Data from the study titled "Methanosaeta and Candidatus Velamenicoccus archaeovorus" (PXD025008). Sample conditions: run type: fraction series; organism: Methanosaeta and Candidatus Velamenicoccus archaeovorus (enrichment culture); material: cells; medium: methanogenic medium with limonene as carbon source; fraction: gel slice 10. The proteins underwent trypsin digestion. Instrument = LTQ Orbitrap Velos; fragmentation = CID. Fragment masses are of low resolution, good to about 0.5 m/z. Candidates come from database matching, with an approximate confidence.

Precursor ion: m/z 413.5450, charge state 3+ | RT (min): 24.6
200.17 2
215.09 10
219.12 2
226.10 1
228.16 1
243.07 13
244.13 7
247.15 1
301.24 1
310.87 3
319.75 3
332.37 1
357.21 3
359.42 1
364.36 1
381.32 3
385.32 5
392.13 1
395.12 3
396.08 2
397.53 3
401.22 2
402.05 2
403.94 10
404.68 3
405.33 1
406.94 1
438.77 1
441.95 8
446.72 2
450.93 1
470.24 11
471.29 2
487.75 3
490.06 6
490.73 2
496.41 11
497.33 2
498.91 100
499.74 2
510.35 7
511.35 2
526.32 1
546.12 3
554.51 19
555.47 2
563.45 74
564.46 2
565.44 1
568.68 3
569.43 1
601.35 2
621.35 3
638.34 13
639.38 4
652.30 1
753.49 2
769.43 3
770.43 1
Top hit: IENLMQEHPK
Reliability: 99%
PTMs: none | Chemical formula: C53H87N15O17S | Matched intensity: 75% | Observed mass: 1237.613 Da | Order taken from the database: H8-K10
Peak labels: 215.09 (a2+) | 243.07 (b2+) | 319.75 (y5++) | 357.21 (b3+) | 381.32 (y3+) | 385.32 (y6++) | 441.95 (y7++) | 470.24 (b4+) | 471.29 (b4+ isotope) | 498.91 (y8++) | 510.35 (y4+) | 511.35 (y4+ isotope) | 554.51 (y9-H2O++) | 563.45 (y9++) | 601.35 (b5+) | 621.35 (y5-NH3+) | 638.34 (y5+) | 639.38 (y5+ isotope) | 769.43 (y6+) | 770.43 (y6+ isotope)